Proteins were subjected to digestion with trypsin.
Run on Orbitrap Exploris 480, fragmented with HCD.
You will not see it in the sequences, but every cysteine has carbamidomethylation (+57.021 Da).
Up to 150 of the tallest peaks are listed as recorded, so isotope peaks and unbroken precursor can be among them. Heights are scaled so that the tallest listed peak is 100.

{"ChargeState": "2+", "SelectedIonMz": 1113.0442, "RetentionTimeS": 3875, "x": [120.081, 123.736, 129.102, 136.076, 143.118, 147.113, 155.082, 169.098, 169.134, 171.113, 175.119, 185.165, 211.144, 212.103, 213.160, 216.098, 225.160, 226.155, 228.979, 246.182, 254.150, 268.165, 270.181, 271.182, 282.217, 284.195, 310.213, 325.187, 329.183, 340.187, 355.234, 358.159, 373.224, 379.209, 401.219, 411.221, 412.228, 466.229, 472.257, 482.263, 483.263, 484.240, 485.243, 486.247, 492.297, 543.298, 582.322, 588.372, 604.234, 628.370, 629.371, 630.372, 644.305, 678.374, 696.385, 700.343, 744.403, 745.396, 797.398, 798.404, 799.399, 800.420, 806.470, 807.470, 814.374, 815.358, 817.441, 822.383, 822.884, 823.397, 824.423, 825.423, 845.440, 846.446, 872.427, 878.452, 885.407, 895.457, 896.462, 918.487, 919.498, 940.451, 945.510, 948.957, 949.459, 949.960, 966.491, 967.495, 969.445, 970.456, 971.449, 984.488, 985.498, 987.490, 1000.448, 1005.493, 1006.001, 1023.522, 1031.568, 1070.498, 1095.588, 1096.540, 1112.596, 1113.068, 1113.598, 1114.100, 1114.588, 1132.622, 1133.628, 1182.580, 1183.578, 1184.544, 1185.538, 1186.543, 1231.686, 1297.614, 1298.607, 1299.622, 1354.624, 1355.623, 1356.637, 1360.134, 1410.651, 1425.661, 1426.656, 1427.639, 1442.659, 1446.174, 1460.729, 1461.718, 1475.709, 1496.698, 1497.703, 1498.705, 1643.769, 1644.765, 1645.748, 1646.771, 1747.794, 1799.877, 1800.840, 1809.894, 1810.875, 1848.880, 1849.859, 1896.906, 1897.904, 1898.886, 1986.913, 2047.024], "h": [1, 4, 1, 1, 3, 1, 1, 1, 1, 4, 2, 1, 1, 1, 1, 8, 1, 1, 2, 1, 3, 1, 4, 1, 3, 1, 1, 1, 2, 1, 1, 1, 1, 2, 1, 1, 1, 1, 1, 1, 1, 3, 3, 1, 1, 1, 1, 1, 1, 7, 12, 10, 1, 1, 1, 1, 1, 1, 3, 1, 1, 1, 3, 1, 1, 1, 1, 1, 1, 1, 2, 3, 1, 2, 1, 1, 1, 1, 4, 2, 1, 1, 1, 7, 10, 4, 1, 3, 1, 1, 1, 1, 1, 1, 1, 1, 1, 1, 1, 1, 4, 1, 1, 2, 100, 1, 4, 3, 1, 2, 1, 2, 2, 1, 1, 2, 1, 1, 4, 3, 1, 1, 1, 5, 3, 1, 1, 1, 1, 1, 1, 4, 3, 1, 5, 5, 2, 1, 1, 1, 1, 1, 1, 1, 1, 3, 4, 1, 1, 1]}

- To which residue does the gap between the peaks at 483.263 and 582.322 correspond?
  The residue mass of valine (V) is 99.068, which matches the gap of 99.059.

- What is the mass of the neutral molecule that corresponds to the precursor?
  Evaluating 2 × (m/z − 1.00728) gives 2224.074 Da.

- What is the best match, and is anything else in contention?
  TNLPGVFAAGDCTN[+0.9840]KWIGFR (prob. 0.98)

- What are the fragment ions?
  175.119 = y1, 379.209 = y3, 492.297 = y4, 678.374 = y5, 806.470 = y6, 1182.580 = y9, 1297.614 = y10, 1354.624 = y11, 1425.661 = y12, 1496.698 = y13, 1643.769 = y14, 822.383 = y14²⁺, 1799.877 = y16, 1896.906 = y17, 948.957 = y17²⁺, 1005.493 = y18²⁺, 216.098 = b2, 329.183 = b3, 483.263 = b5, 582.322 = b6, 800.420 = b8, 940.451 = y17-NH3²⁺, 466.229 = b5-NH3, 254.150 = int PGV, 268.165 = int LPG, 325.187 = int NLP, 401.219 = int PGVF, 472.257 = int PGVFA, 120.081 = imm F, 807.470 = y6 isotope, 822.884 = y14²⁺ isotope, 949.459 = y17²⁺ isotope, 949.960 = y17²⁺ 2nd isotope, 1006.001 = y18²⁺ isotope, 1183.578 = y9 isotope, 1298.607 = y10 isotope, 1355.623 = y11 isotope, 1356.637 = y11 2nd isotope, 1426.656 = y12 isotope, 1497.703 = y13 isotope, 1498.705 = y13 2nd isotope, 1644.765 = y14 isotope, 1897.904 = y17 isotope

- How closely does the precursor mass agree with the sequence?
  A theoretical m/z of 1113.0440 puts the error at +0.1 ppm.

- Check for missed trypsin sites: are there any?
  1, after K15.